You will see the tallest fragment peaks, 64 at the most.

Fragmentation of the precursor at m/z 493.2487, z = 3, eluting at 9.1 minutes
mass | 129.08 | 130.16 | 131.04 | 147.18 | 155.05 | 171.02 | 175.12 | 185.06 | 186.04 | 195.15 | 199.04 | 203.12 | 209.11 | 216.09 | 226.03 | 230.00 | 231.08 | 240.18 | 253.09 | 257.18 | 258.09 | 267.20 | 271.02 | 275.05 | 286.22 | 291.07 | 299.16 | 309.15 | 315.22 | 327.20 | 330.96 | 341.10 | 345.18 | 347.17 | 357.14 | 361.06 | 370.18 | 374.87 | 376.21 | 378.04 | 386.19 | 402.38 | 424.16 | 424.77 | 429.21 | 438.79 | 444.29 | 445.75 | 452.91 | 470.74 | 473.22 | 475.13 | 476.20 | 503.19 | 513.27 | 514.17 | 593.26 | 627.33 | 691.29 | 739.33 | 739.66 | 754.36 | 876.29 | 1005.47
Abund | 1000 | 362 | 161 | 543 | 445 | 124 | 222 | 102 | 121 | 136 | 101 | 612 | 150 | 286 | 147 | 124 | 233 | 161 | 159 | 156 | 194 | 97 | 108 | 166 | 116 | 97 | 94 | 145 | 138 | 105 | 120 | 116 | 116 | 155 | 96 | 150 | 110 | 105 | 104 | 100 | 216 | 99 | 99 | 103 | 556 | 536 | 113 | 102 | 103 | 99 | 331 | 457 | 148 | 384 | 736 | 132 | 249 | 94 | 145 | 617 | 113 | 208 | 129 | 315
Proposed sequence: IRENPEHEPTQK
Match probability: 99%
Next best: nothing close
Theoretical neutral mass: 1476.7321 Da | Bond coverage: 6 of 11 | From protein: Large ribosomal subunit protein uL18 C-terminal eukaryotes domain-containing protein (AB1Y20_023237, A0AB34JFM4) | Neutral mass: 1476.724 Da
Peaks accounted for:
m/z 129.08: y1-H2O
m/z 147.18: y1
m/z 253.09: b2-NH3
m/z 257.18: b4^2 or y2-H2O
m/z 258.09: y2-NH3
m/z 275.05: y2
m/z 370.18: y6^2 or b6^2
m/z 376.21: y3
m/z 438.79: b7^2
m/z 473.22: y4
m/z 503.19: b8^2
m/z 513.27: b4
m/z 514.17: b4+i
m/z 593.26: b5-NH3 or b10-H2O^2
m/z 739.33: y6 or b6
m/z 1005.47: b8

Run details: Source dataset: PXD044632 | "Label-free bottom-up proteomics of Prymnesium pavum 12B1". Sample origin: Prymnesium parvum. Sample details: strain: 12B1; material: lyophilized cell pellet; extract: tryptic peptides (urea/SDS lysate). The digesting enzyme was trypsin. Setup: Orbitrap Fusion, HCD. Fragment masses are of low resolution, good to about 0.5 m/z.